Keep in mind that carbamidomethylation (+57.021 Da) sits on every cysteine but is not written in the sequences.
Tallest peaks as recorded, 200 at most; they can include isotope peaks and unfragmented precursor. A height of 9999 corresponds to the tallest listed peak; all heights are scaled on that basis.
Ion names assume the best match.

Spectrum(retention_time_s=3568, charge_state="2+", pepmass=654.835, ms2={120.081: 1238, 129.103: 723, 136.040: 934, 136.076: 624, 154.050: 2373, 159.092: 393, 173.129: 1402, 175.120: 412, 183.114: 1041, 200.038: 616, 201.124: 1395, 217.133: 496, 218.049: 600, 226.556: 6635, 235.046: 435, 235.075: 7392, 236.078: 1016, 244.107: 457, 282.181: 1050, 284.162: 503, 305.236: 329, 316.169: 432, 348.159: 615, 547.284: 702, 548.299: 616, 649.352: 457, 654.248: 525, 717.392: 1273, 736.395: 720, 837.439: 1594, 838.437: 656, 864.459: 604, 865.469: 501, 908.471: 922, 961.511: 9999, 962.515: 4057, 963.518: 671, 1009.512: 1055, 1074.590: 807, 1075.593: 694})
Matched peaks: 175.12: y1 +R; 547.28: y5; 717.39: y7 +AV; 864.46: y8 +F; 961.51: y9 +P; 1074.59: y10 +I; 235.08: b2 +SM[Oxidation]; 348.16: b3 +I; 284.16: b3-CH4SO; 120.08: immonium F; 236.08: b2 isotope; 865.47: y8 isotope; 962.52: y9 isotope; 963.52: y9 2nd isotope; 1075.59: y10 isotope
First choice: SM[Oxidation]IPFAVVGSER (0.99)
Mods: oxidation on M2; Share of listed intensity explained: 54%; Cleavages seen: 6 of 11; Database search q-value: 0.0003; Order taken from the database: S1-M2, A6-V7, V8-E11

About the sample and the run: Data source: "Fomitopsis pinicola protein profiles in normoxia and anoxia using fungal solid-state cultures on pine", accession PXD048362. Species: Fomitopsis pinicola. Protein digestion was performed with trypsin. Instrument used: Orbitrap Exploris 480.